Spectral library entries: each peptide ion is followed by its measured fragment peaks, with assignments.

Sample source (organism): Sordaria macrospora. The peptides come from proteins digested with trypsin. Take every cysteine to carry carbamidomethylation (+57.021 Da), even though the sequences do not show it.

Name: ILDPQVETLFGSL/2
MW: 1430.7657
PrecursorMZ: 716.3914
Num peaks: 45
102.5229 47
111.0501 58
120.0809 999 imm F
126.0472 56
126.4470 79
126.4691 71
126.4881 84
132.1018 564 y1
145.0610 197 int. GS
173.1284 86
175.1186 55
199.1806 339 a2
201.1229 302 y2-H2O
205.0978 55 int. FG
209.1273 60
219.1340 653 y2
226.1190 556 int. PQ
227.1758 137 b2
229.1183 90 int. LD
236.3101 61
258.1439 258 y3-H2O
265.6440 60
276.1549 146 y3
292.1310 115 int. FGS
301.7853 192
311.3459 65
325.1867 574 int. PQV
326.1705 96 int. LDP
342.2042 168 b3
346.1749 76
405.2123 232 y4-H2O
423.2246 81 y4
454.2281 505 int. LDPQ
537.2634 110
567.3157 141 b5
609.2935 83
650.3513 122
666.3752 339 b6
668.3643 132 int. PQVETL
670.3003 120
795.4203 83 b7
878.4633 193 b8-H2O
896.4697 298 b8
991.5464 113 b9-H2O
1009.5410 100 b9
Confidence: high

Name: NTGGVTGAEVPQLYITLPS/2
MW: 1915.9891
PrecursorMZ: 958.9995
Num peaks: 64
136.0686 197
187.0717 27
196.6800 29
197.1282 41 int. VP
203.1026 999 y2
216.0984 54 b2
226.1190 131 int. PQ
249.1599 46 int. LY-CO
277.1549 37 int. LY
315.1660 24 int. TGGV
316.1863 37 y3
330.1407 64 b4
339.2024 138 int. PQL
360.1919 180
389.1301 30
401.2159 41 a5
411.1978 35 b5-H2O
429.2101 89 b5
458.2236 26
459.2910 40
473.2764 57
502.2699 116 int. PQLY
512.2453 29 b6-H2O
513.2337 26 b6-NH3
530.2543 39 b6
535.3228 24
572.2548 27
585.3033 41
612.8102 43
615.3503 92 int. PQLYI
640.3013 28 b8-H2O
641.2906 59 b8-NH3
658.3138 37 b8
671.3438 25
681.3646 27
698.3880 287
716.3953 76 int. PQLYIT
769.3474 58 b9-H2O
770.3269 57 b9-NH3
787.3579 107 b9
796.4139 40
797.4596 42
811.4719 47
829.4834 47
841.4017 24
850.4041 27
851.3868 29
858.4357 51 a10
859.4860 38
868.4148 152 b10-H2O
869.4005 135 b10-NH3
886.4266 364 b10
973.5664 43
1072.5706 30
1101.6208 59
1111.5465 188 b12
1155.5975 36
1206.6035 72 b13-H2O
1213.7029 26
1214.7162 73
1224.6240 243 b13
1387.6938 82 b14
1414.8289 46
1415.8413 78
Confidence: high

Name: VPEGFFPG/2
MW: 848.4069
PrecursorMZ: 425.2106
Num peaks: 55
70.0656 764 imm P
72.0812 65 imm V
84.0810 23
86.0967 82
102.0552 12 imm E
120.0809 999 imm F
129.1019 45
130.0860 25
136.0754 24
143.1175 13
147.1125 58
169.1335 31 a2
173.0921 947 y2
191.1175 268
197.1279 27 b2
199.1076 23 int. PE-CO
201.0873 24
215.1393 10
219.1122 124
227.1020 75 int. PE
240.1336 26
243.1332 68
258.1439 55
271.1793 26
276.1555 73
284.1237 102 int. PEG
298.1390 26
301.1497 14
301.7902 21
314.1701 60
334.1406 12 int. EGF
338.2070 11
348.1539 26
352.1644 31 int. GFF
356.2172 21
383.1934 26 b4
389.2381 68
403.1966 105
427.2492 10
428.2172 16
431.1909 140 int. PEGF
485.2419 28
502.2576 113
502.3286 36
530.2567 81 b5
550.2650 85
560.2449 12
578.2548 59
604.3076 12
613.3517 41
631.3657 144
649.3361 98 a6
666.3826 10
677.3257 35 b6
702.4004 108
Confidence: fairly high

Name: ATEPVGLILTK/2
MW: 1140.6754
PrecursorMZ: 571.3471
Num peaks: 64
84.0447 103 imm E-H2O
84.0811 98 imm K-NH3
86.0967 603 imm L/I
101.0712 54
102.0553 374 imm E
120.0812 158
127.0872 59
129.1021 163 y1-H2O
130.0864 43 y1-NH3
136.0759 175
145.0970 179 a2
147.1122 102 y1
155.0813 556 b2-H2O
159.0911 44
169.1337 138 int. PV-CO
171.1122 95 int. GL
173.0921 187 b2
175.1191 110
183.1493 42
185.1290 114
185.1647 419
189.1234 166
197.1279 86 int. PV
199.1443 75
203.1028 64
209.0925 49
213.0869 45
213.1595 743
239.1762 47
248.1605 132 y2
256.1289 50
260.1608 69
267.2065 63
270.1805 60 int. VGL
284.1241 291 b3-H2O
284.1965 448 int. GLI
312.2277 446
355.2706 129
359.2281 47
361.2439 141 y3
365.1814 84
367.2349 180 int. PVGL
369.2865 69
383.2646 416 int. VGLI
397.2802 296 int. GLIL
420.7807 355 y8++
451.3260 85
468.3517 64
474.3275 196 y4
478.2627 84
480.3170 154 int. PVGLI
490.2622 46
496.3483 80
593.4020 104 int. PVGLIL
644.4344 586 y6
653.3258 61
702.3406 43
743.5051 176 y7
800.3934 104
840.5549 999 y8
885.4114 68
929.4332 218
951.5758 57
969.6000 113 y9
Confidence: high

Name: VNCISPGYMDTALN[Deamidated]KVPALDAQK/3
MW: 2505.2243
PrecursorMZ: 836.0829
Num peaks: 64
175.1154 56
187.1073 16
199.1806 214
200.1395 78
201.1232 29
214.1183 100 b2
227.1752 100
228.1336 42
246.1273 59
275.0792 31
283.1398 113
296.1955 36
297.1560 16
300.1552 23 int. ALN[Deamidated]
314.2067 28
318.1444 22 int. PGY
319.1622 30
343.1430 25 int. CIS-H2O
346.1572 16 a3
346.2076 39 y3
351.2011 31
361.1537 32 int. CIS
374.1485 148 b3
388.1642 16 int. NCI
396.2237 31
442.2090 27
461.2340 27 y4
564.2141 61 int. PGYMD
676.2589 29
742.4097 256 y7
841.4816 80 y8
849.3784 34
911.5458 151
918.4362 39
936.4229 28
944.4625 53
950.5153 51
957.9717 32 b18-H2O++
964.4055 28
966.9912 199 y18++
969.5733 74 y9
1001.4972 33 y19-H2O++
1010.5071 179 y19++
1057.5369 21
1067.0403 26 y20++
1084.5950 205 y10
1085.5598 20
1171.5706 30 b22-H2O++
1176.6443 67
1191.5573 42
1197.6858 68 y11
1226.6833 94
1268.7075 50 y12
1272.6172 65
1273.5908 17
1278.5825 41
1369.7501 34 y13
1484.7693 33 y14
1586.7908 999
1587.7565 19
1615.8264 34 y15
1701.8159 215
1800.8849 41
1887.9172 493
Confidence: high

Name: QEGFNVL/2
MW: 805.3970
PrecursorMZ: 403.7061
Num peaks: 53
70.0659 16
72.0811 999 imm V
84.0447 14 imm E-H2O
84.0811 10
86.0971 731 imm L/I
87.0557 95 imm N
101.0712 37 a1
115.0503 19
120.0809 241 imm F
126.4798 19
129.1028 19
130.0865 12
132.1018 591 y1
141.1019 29
147.1127 14
160.8595 12
169.0972 30
170.0606 10
177.1017 76 int. GF-CO
205.0971 49 int. GF
212.1031 14
217.6064 13
230.1139 18 a2
231.1703 15 y2
240.0982 50 b2-H2O
241.0814 36 b2-NH3
258.1078 68 b2
262.1183 88 int. FN
297.1212 19 b3-H2O
298.1041 17 b3-NH3
301.7924 49
306.6429 20
310.1046 38
315.1297 59 b3
316.1660 12
319.1363 71
358.0095 11
367.1243 14
399.1626 33
416.1932 47
417.1761 114
430.1715 14
434.2018 22 a4
444.1889 56 b4-H2O
445.1731 64 b4-NH3
448.1797 18 int. EGFN
462.1979 73 b4
514.1924 14
531.2180 18
558.2291 135 b5-H2O
559.2133 47 b5-NH3
576.2463 95 b5
658.2799 19 b6-NH3
Confidence: high